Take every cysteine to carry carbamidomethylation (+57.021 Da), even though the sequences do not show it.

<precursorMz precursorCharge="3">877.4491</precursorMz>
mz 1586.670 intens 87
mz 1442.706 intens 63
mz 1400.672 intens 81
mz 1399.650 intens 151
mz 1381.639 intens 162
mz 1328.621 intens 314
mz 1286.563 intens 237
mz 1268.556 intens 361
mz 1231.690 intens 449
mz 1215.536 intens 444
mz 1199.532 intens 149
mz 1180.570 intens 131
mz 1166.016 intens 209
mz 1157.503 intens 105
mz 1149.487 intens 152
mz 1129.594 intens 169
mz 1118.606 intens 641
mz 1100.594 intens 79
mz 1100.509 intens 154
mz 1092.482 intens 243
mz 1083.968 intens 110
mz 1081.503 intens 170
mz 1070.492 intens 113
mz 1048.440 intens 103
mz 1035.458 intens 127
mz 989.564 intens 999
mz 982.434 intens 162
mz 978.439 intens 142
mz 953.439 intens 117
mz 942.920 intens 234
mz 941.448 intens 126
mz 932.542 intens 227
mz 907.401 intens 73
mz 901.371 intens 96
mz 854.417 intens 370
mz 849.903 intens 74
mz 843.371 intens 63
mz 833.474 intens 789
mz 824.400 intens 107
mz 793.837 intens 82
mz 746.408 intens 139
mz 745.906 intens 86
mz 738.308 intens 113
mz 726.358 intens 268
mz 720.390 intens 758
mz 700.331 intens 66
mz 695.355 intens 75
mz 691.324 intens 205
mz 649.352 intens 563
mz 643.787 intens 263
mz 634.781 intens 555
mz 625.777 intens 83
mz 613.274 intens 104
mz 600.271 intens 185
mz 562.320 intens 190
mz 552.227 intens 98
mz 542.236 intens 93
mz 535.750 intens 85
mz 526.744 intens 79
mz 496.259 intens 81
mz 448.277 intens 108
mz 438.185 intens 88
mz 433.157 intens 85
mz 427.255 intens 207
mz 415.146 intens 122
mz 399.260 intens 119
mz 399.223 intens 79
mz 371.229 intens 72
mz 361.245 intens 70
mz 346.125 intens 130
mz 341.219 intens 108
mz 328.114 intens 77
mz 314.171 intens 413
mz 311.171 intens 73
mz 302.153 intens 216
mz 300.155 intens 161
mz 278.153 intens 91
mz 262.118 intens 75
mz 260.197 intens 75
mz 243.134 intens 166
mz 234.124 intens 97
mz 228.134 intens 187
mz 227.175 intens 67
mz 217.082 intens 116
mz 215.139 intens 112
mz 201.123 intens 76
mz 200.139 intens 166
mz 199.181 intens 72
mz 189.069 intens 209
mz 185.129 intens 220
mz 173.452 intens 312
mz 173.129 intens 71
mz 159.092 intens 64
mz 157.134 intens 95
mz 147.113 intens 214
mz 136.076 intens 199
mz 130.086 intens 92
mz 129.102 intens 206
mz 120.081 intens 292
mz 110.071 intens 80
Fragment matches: [(110.071, "H immonium"), (120.081, "F immonium"), (129.102, "y1-H2O"), (130.086, "y1-NH3"), (147.113, "y1"), (157.134, "int(AL-CO)"), (173.129, "int(SI-CO)"), (185.129, "int(AL)"), (199.181, "int(II-CO)"), (201.123, "int(SI)"), (215.139, "int(TL)"), (217.082, "int(SE)"), (227.175, "int(II)"), (243.134, "int(IE)"), (260.197, "y2"), (300.155, "int(IEG)"), (314.171, "int(EAL)"), (328.114, "int(SEE-H2O)"), (341.219, "int(GVIA)"), (346.125, "int(SEE)"), (361.245, "y3"), (371.229, "int(VIAS)"), (399.223, "int(IEGV)"), (433.157, "int(SEES)"), (448.277, "y4"), (526.744, "b10-H2O²⁺"), (535.750, "b10²⁺"), (542.236, "b5"), (562.320, "y5"), (600.271, "b11²⁺"), (613.274, "b6"), (634.781, "b12-H2O²⁺"), (643.787, "b12²⁺"), (649.352, "y6"), (691.324, "b13-H2O²⁺"), (700.331, "b13²⁺"), (720.390, "y7"), (726.358, "b7"), (833.474, "y8"), (849.903, "b16²⁺"), (854.417, "b8"), (932.542, "y9"), (941.448, "b9"), (989.564, "y10"), (1070.492, "b10"), (1100.594, "y11-H2O"), (1118.606, "y11"), (1199.532, "b11"), (1231.690, "y12"), (1268.556, "b12-H2O"), (1286.563, "b12"), (1381.639, "b13-H2O"), (1399.650, "b13")]
Candidate sequences:
1. AFGHEALQSEESIIEGVIASNSTLK: 99%
Monoisotopic mass: 2629.3235 Da
Mass error: +0.7 ppm
Cleavages seen: 20 of 24
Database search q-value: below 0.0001
Residues whose order the peaks leave open: A1-E5

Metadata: Species listed for the study: Sulfurospirillum multivorans and Sulfurospirillum cavolei NBRC 109482. Enzymatic digestion was performed using trypsin. Spectra were acquired by HCD fragmentation; the instrument was Orbitrap Fusion.